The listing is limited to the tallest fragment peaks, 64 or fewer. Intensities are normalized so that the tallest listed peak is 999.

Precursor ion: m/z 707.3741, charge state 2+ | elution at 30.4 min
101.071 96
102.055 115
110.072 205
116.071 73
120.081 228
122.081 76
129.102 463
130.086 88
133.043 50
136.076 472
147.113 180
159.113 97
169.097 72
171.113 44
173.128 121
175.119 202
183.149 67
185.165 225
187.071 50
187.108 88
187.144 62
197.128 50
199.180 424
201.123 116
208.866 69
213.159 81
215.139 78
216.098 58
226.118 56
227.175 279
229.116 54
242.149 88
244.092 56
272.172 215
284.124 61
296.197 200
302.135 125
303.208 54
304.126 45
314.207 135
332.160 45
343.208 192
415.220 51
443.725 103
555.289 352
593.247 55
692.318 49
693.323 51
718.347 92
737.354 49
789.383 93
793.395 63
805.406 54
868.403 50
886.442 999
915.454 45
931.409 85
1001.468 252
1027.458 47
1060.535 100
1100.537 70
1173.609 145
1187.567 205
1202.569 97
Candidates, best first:
1. LLSVDPAYPDAPR, 99%
Mods: none | Elemental formula: C64H100N16O20 | Calculated monoisotopic mass: 1412.7300 Da | Error: +2.6 ppm | Intensity explained: 59% | Bonds covered: 10 of 12
Peak labels: 175.119 [y1], 272.172 [y2], 343.208 [y3], 555.289 [y5], 718.347 [y6], 789.383 [y7], 886.442 [y8], 443.725 [y8²⁺], 1001.468 [y9], 1100.537 [y10], 1187.567 [y11], 227.175 [b2], 314.207 [b3], 296.197 [b3-H2O], 199.180 [a2], 159.113 [internal-SV-CO], 169.097 [internal-PA], 173.128 [internal-LS-CO], 187.071 [internal-DA], 187.108 [internal-SV], 201.123 [internal-LS], 284.124 [internal-DPA], 302.135 [internal-SVD], 332.160 [internal-PAY], 415.220 [internal-LSVD], 136.076 [imm. Y]

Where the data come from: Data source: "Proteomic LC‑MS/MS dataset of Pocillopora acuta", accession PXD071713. The sample derives from Pocillopora acuta. enzyme=trypsin. Instrument: Q Exactive HF, HCD.